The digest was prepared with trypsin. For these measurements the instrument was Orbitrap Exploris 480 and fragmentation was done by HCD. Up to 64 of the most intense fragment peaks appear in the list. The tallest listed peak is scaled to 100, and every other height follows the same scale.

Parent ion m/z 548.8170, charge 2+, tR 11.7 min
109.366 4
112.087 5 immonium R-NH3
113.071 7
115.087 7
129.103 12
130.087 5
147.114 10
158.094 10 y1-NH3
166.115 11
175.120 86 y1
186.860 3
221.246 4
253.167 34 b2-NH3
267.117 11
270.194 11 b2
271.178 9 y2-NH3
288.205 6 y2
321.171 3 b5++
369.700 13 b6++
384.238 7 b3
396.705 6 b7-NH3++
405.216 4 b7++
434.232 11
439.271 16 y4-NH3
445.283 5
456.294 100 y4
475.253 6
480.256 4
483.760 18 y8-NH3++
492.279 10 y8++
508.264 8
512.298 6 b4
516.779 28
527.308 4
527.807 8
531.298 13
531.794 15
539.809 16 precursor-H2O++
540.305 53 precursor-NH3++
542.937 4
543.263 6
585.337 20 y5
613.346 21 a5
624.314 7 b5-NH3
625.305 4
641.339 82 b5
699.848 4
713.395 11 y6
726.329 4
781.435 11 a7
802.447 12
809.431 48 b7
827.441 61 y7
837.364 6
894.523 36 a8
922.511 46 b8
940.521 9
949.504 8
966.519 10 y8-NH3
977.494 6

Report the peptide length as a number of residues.
The peptide is 9 residues long.

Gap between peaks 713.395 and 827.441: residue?
The gap is 114.046, which matches asparagine (N), residue mass 114.043.

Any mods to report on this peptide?
No, none to report.

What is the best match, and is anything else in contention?
LRNQEPALR [very strong, 99%]

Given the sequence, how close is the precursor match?
Theoretical m/z 548.8147; mass error +4.2 ppm.

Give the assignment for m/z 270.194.
The peak at m/z 270.194 is b2: the first 2 residues (LR), charge 1+.

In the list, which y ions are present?
y1, y2, y4, y5, y6, y7 and y8.

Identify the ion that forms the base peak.
m/z 456.294 represents y4, namely the last 4 residues (PALR), charge 1+.